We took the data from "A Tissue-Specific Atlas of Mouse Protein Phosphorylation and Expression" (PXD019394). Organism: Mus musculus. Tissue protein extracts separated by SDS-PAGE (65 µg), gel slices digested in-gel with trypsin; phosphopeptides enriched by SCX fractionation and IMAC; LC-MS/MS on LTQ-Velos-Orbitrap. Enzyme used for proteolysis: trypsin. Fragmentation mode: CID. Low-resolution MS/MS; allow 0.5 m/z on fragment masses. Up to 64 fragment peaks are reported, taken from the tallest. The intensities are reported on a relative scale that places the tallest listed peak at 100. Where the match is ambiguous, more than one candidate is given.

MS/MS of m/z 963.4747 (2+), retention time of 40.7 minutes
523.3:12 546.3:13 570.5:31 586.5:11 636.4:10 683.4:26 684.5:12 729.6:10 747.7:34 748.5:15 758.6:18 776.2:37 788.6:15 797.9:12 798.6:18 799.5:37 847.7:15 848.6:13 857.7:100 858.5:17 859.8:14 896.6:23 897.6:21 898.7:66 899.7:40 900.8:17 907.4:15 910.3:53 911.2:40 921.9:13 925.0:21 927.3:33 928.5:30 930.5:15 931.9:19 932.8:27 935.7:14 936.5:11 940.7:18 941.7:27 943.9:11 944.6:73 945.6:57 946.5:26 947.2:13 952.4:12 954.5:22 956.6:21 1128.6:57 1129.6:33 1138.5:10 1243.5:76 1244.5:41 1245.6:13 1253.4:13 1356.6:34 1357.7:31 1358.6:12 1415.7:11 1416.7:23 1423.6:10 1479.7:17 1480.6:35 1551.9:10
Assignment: IVYGHLDD[+57.0215]PANQEIER
P(correct): 90%
Precursor error: +3.6 ppm
Cleavages seen: 9 of 15
Protein's organism: Mus musculus
Assigned peaks:
546.3 → y_4
956.6 → y_8
1128.6 → y_9 +D[+57.0215]
1243.5 → y_10 +D
1356.6 → y_11 +L
747.7 → y_12 2+ +H
776.2 → y_13 2+ +G
857.7 → y_14 2+ +Y
570.5 → b_5
683.4 → b_6 +L
798.6 → b_7 +D
1138.5 → b_10 +D[+57.0215]PA
954.5 → parent-H2O 2+
684.5 → b_6 isotope
1129.6 → y_9 isotope
1244.5 → y_10 isotope
1357.7 → y_11 isotope